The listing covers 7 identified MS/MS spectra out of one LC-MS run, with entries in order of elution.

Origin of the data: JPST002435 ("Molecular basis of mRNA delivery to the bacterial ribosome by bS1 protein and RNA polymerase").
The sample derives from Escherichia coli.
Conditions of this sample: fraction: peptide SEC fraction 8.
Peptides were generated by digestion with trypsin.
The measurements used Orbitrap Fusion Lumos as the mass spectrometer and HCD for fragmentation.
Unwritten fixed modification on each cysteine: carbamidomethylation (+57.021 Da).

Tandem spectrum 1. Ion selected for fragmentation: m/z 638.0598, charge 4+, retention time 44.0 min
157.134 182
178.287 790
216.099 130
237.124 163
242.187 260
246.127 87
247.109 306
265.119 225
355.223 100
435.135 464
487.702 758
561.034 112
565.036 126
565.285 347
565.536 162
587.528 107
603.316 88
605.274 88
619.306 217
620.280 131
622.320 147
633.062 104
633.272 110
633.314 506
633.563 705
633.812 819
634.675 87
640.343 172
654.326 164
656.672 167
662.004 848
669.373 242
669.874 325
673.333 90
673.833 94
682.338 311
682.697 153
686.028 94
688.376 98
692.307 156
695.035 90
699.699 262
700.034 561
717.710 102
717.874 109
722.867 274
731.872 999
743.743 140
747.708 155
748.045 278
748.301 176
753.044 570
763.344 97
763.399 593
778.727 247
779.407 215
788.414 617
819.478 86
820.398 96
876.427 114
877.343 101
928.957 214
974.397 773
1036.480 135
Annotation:
| m/z | ion |
|---|---|
| 237.124 | y3²⁺ +YYK |
| 633.272 | y4 +C |
| 748.301 | y5 +D |
| 877.343 | y6 +E |
| 974.397 | y7 +P |
| 487.702 | y7²⁺ |
| 682.338 | b12²⁺ |
| 731.872 | b13²⁺ +V |
| 788.414 | b14²⁺ +I |
| 673.333 | b12-H2O²⁺ |
| 722.867 | b13-H2O²⁺ |
| 779.407 | b14-H2O²⁺ |
| 673.833 | b12-H2O²⁺ 13C |
Proposed sequence: ELREQVGDEHIGVIPEDCYYK, probability 0.90
Calculated mass: 2548.1904 Da
Precursor mass error: +7.7 ppm

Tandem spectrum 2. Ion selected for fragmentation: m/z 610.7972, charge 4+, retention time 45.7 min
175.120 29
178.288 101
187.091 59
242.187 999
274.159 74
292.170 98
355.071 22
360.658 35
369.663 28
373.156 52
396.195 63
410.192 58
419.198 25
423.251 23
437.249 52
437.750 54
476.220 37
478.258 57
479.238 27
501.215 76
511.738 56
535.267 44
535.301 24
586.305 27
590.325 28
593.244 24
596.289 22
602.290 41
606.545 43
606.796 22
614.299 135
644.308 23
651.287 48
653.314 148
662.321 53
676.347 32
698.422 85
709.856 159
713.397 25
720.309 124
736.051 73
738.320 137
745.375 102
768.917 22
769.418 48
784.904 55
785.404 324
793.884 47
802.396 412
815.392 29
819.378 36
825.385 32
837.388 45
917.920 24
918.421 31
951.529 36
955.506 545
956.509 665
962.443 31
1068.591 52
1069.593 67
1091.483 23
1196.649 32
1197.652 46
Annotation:
| m/z | ion |
|---|---|
| 662.321 | y6 |
| 825.385 | y7 +Y |
| 962.443 | y8 +H |
| 1091.483 | y9 +E |
| 653.314 | y11²⁺ +TL |
| 709.856 | y12²⁺ +L |
| 745.375 | y13²⁺ +A |
| 802.396 | y14²⁺ +N |
| 535.267 | y14³⁺ |
| 479.238 | b4 |
| 651.287 | b6 +GD |
| 738.320 | b7 +S |
| 369.663 | b7²⁺ |
| 837.388 | b8 +V |
| 419.198 | b8²⁺ |
| 476.220 | b9²⁺ +N |
| 511.738 | b10²⁺ +A |
| 644.308 | y6-H2O |
| 793.884 | y14-NH3²⁺ |
| 720.309 | b7-H2O |
| 360.658 | b7-H2O²⁺ |
| 819.378 | b8-H2O |
| 410.192 | b8-H2O²⁺ |
| 606.545 | precursor-NH3⁴⁺ |
| 606.796 | precursor-NH3⁴⁺ 13C |
Proposed sequence: NHNLGDSVNALTLEHYPGMTEK, probability 0.99
Calculated mass: 2439.1489 Da
Precursor mass error: +4.4 ppm

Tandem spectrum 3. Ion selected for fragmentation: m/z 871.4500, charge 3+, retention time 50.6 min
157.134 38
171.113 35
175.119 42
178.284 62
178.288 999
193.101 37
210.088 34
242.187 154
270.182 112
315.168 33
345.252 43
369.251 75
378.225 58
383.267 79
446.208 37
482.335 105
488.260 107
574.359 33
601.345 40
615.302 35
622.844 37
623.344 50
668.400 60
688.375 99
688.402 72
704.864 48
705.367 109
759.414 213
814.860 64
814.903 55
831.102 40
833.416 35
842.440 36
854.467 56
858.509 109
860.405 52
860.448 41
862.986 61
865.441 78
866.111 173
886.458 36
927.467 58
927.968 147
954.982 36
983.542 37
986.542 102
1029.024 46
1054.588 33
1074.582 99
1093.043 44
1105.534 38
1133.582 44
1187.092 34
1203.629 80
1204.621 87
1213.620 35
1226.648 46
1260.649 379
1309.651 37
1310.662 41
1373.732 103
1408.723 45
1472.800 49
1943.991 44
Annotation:
| m/z | ion |
|---|---|
| 175.119 | y1 +R |
| 488.260 | y5 |
| 601.345 | y6 +L |
| 688.375 | y7 +S |
| 759.414 | y8 +A |
| 986.542 | y10 +NI |
| 1133.582 | y11 +M(ox) |
| 1204.621 | y12 +A |
| 1093.043 | y22²⁺ |
| 315.168 | b3 +VNT |
| 842.440 | b7 |
| 1309.651 | b13 |
| 1408.723 | b14 +V |
| 704.864 | b14²⁺ |
| 927.467 | b18²⁺ |
| 865.441 | precursor-H2O³⁺ |
| 446.208 | internal AM(ox)NI |
| 1310.662 | b13 13C |
Proposed sequence: VNTIEERPGGAANVAM(ox)NIASLGANAR, probability 0.90
Calculated mass: 2611.3136 Da
Precursor mass error: +5.6 ppm

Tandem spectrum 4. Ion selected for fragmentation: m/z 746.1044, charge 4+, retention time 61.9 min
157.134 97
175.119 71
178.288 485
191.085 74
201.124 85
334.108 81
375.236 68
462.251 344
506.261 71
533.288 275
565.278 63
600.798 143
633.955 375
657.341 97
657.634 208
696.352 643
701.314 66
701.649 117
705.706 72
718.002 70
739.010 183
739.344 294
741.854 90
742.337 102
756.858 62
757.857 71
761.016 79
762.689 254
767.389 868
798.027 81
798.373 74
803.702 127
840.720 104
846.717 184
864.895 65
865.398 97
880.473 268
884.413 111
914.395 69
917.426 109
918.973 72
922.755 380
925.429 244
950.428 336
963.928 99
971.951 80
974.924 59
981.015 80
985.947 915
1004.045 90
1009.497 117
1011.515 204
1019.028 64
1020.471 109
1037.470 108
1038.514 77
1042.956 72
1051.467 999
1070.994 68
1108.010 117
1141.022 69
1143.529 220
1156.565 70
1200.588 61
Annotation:
| m/z | ion |
|---|---|
| 175.119 | y1 +R |
| 462.251 | y4 +GMV |
| 533.288 | y5 +A |
| 696.352 | y6 +Y |
| 767.389 | y7 +A |
| 880.473 | y8 +I |
| 1011.515 | y9 +M |
| 506.261 | y9²⁺ |
| 798.373 | y21³⁺ |
| 756.858 | b12²⁺ |
| 864.895 | b14²⁺ +TD |
| 950.428 | b16²⁺ +NG |
| 633.955 | b16³⁺ |
| 985.947 | b17²⁺ +A |
| 657.634 | b17³⁺ |
| 1051.467 | b18²⁺ +M |
| 701.314 | b18³⁺ |
| 1108.010 | b19²⁺ +I |
| 739.010 | b19³⁺ |
| 1143.529 | b20²⁺ +A |
| 762.689 | b20³⁺ |
| 840.720 | b22³⁺ +YA |
| 1070.994 | y19-H2O²⁺ |
| 1042.956 | b18-NH3²⁺ |
| 741.854 | precursor-NH3⁴⁺ |
| 701.649 | b18³⁺ 13C |
| 739.344 | b19³⁺ 13C |
| 865.398 | b14²⁺ 13C |
Proposed sequence: RGEVFYARPEFCTDNGAMIAYAGMVR, probability 0.90
Calculated mass: 2980.3782 Da
Precursor mass error: +3.4 ppm

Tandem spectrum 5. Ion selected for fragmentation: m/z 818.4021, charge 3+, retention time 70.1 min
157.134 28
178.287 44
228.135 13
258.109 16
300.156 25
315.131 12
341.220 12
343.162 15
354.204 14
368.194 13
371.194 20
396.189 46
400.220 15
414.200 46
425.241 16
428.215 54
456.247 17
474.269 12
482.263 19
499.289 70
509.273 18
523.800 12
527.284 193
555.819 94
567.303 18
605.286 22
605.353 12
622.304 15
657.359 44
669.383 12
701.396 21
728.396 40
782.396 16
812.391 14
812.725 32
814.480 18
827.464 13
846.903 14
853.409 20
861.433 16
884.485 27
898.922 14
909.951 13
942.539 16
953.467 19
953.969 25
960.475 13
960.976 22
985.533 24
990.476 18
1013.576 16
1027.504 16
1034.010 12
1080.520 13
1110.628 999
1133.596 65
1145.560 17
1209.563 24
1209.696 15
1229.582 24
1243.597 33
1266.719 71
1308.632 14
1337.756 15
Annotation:
| m/z | ion |
|---|---|
| 657.359 | y6 |
| 728.396 | y7 +A |
| 827.464 | y8 +V |
| 884.485 | y9 +G |
| 985.533 | y10 +T |
| 1145.560 | y11 +C |
| 1080.520 | b9 |
| 1209.563 | b10 +E |
| 605.286 | b10²⁺ |
| 1308.632 | b11 +V |
| 898.922 | b16²⁺ |
| 812.391 | precursor-H2O³⁺ |
| 812.725 | precursor-NH3³⁺ |
Proposed sequence: M(ox)SYFHTLLAEVCTGVAPEVNAK, probability 0.90
Calculated mass: 2452.1767 Da
Precursor mass error: +3.2 ppm

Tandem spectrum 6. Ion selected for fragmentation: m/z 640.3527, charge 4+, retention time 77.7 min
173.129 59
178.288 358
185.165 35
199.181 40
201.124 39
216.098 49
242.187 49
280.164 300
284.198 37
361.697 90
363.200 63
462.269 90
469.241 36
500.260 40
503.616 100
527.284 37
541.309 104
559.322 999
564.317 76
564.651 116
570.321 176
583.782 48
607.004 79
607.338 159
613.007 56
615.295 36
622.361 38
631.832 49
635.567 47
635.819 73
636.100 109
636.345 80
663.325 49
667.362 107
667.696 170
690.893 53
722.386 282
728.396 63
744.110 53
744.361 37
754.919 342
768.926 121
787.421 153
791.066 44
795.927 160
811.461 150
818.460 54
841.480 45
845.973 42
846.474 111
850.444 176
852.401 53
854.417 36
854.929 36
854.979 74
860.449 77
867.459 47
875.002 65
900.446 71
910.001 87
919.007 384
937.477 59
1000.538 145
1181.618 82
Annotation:
| m/z | ion |
|---|---|
| 363.200 | y3 +STR |
| 462.269 | y4 +V |
| 559.322 | y5 +P |
| 280.164 | y5²⁺ |
| 722.386 | y6 +Y |
| 361.697 | y6²⁺ |
| 850.444 | y7 +Q |
| 937.477 | y8 +S |
| 469.241 | y8²⁺ |
| 690.893 | b12²⁺ |
| 754.919 | b13²⁺ +Q |
| 503.616 | b13³⁺ |
| 811.461 | b14²⁺ +L |
| 541.309 | b14³⁺ |
| 854.979 | b15²⁺ +S |
| 570.321 | b15³⁺ |
| 919.007 | b16²⁺ +Q |
| 613.007 | b16³⁺ |
| 1000.538 | b17²⁺ +Y |
| 667.362 | b17³⁺ |
| 845.973 | b15-H2O²⁺ |
| 910.001 | b16-H2O²⁺ |
| 636.100 | precursor-NH3⁴⁺ |
| 173.129 | internal LS-CO |
| 201.124 | internal LS |
| 216.098 | internal SQ |
| 636.345 | precursor-NH3⁴⁺ 13C |
| 667.696 | b17³⁺ 13C |
Proposed sequence: VDLNRPMKEILAQLSQYPVSTR, probability 0.90
Calculated mass: 2557.3686 Da
Precursor mass error: +5.1 ppm

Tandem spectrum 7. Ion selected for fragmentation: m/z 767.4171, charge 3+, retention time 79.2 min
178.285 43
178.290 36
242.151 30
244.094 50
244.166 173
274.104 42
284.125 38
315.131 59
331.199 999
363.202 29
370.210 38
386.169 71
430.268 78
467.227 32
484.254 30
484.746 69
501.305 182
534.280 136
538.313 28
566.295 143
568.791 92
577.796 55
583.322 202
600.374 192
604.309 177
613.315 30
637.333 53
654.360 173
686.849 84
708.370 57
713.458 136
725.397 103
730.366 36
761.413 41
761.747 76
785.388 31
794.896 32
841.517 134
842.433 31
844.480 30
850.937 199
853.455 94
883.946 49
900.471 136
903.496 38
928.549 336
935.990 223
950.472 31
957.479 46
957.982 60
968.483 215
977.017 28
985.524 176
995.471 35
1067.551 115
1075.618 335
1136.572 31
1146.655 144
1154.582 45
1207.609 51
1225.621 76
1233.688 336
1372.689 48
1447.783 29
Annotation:
| m/z | ion |
|---|---|
| 244.166 | y2 +PK |
| 331.199 | y3 +S |
| 430.268 | y4 +V |
| 501.305 | y5 +A |
| 600.374 | y6 +V |
| 713.458 | y7 +I |
| 841.517 | y8 +Q |
| 928.549 | y9 +S |
| 1075.618 | y10 +F |
| 538.313 | y10²⁺ |
| 1146.655 | y11 +A |
| 1233.688 | y12 +S |
| 1447.783 | y14 +DV |
| 242.151 | b2 +QL |
| 370.210 | b3 +Q |
| 484.254 | b4 +N |
| 583.322 | b5 +V |
| 654.360 | b6 +A |
| 725.397 | b7 +A |
| 853.455 | b8 +Q |
| 968.483 | b9 +D |
| 1067.551 | b10 +V |
| 1154.582 | b11 +S |
| 1225.621 | b12 +A |
| 1372.689 | b13 +F |
| 467.227 | b4-NH3 |
| 566.295 | b5-NH3 |
| 637.333 | b6-NH3 |
| 708.370 | b7-NH3 |
| 950.472 | b9-H2O |
| 1136.572 | b11-H2O |
| 1207.609 | b12-H2O |
| 761.413 | precursor-H2O³⁺ |
| 761.747 | precursor-NH3³⁺ |
| 244.094 | internal QD |
| 315.131 | internal AQD |
| 386.169 | internal AAQD |
Proposed sequence: QLQNVAAQDVSAFSQIVAVSPK, probability 0.99
Calculated mass: 2299.2172 Da
Precursor mass error: +5.3 ppm